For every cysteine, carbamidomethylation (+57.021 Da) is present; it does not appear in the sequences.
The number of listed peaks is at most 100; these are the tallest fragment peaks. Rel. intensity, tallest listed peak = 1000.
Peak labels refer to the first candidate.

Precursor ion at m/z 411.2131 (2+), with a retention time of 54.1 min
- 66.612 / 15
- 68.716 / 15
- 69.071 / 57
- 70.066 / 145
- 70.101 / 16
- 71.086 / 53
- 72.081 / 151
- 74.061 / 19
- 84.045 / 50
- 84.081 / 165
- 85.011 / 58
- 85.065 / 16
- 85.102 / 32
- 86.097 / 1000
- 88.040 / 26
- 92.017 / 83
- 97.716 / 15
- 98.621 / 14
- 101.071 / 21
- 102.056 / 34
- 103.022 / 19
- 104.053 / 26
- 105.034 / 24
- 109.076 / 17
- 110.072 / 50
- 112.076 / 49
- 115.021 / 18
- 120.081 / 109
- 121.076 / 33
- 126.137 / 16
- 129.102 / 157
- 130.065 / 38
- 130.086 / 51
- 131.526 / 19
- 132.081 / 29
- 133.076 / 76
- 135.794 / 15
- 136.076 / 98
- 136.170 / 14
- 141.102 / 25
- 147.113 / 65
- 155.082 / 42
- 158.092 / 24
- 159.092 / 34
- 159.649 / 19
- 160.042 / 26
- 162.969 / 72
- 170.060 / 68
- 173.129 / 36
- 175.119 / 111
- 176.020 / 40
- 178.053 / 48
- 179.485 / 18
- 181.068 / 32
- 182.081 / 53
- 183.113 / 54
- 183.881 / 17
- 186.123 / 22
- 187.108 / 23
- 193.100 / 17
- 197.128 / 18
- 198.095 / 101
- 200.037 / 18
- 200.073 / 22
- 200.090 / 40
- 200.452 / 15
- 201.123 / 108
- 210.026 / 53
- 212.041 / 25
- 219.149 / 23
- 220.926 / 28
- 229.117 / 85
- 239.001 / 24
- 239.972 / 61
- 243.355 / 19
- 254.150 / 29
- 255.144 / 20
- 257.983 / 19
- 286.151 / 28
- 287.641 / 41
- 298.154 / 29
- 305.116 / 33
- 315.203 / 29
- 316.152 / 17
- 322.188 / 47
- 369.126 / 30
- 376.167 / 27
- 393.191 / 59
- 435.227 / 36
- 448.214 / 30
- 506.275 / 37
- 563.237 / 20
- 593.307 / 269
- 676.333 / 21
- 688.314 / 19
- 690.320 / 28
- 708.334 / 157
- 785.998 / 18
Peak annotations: y1 +R (175.12), y3 +SM (393.19), y4 +L (506.28), y5 +S (593.31), y6 +D (708.33), b2 +ID (229.12), b3 +S (316.15), y1-NH3 (158.09), y3-NH3 (376.17), y6-H2O (690.32), a2 (201.12), Imm-L/I (86.10), Imm-D (88.04), Imm-M (104.05)
Candidate: IDSLSMR 95%
PTMs: none | Formula: C33H60N10O12S | Monoisotopic mass: 820.4113 Da | Precursor error: +0.4 ppm | Protein match: Eukaryotic translation initiation factor 3 subunit E (eIF3e, O77410) | Neutral mass: 820.412 Da | Order not fixed by the main ion series: S5-M6

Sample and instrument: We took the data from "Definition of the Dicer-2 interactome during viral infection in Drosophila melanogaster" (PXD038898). The sample was taken from Drosophila melanogaster. Sample conditions: material: whole adult flies; extract: anti-GFP immunoprecipitate. Digestion enzyme: trypsin. Which instrument? Q Exactive.